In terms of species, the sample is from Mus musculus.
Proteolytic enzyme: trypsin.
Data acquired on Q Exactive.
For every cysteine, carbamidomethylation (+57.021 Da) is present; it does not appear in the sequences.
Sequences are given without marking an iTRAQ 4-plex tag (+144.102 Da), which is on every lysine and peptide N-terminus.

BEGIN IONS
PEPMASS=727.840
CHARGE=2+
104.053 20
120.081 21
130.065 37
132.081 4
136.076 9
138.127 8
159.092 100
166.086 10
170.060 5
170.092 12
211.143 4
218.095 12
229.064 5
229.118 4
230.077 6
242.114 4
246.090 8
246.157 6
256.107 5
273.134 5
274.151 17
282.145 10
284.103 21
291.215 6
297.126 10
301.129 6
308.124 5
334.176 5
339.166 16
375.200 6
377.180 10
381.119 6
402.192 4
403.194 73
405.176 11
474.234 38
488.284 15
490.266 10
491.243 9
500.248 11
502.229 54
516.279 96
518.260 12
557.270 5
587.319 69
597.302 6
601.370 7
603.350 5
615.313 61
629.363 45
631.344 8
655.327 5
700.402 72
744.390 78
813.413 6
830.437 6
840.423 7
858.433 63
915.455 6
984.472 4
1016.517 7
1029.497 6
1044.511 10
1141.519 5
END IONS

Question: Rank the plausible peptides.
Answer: EEILDNWNMF
Assignment confidence: 99%

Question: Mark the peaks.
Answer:
  159.092 immonium W
  516.279 b3
  744.390 b5
  403.194 b2
  858.433 b6
  629.363 b4
  120.081 immonium F
  104.053 immonium M
  274.151 b1
  488.284 a3
  218.095 internal NM-28
  166.086 y1
  1044.511 b7
  297.126 y2
  246.090 internal NM
  601.370 a4
  840.423 b6-18
  1016.517 a7
  246.157 a1
  830.437 a6
  375.200 a2
  301.129 internal NW
  230.077 internal DN
  273.134 internal NW-28
  1141.519 b8-17
  229.118 internal LD

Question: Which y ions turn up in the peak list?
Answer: y1 and y2.

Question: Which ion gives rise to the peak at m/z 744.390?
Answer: That peak, m/z 744.390, is b5: the first 5 residues (EEILD), charge 1+.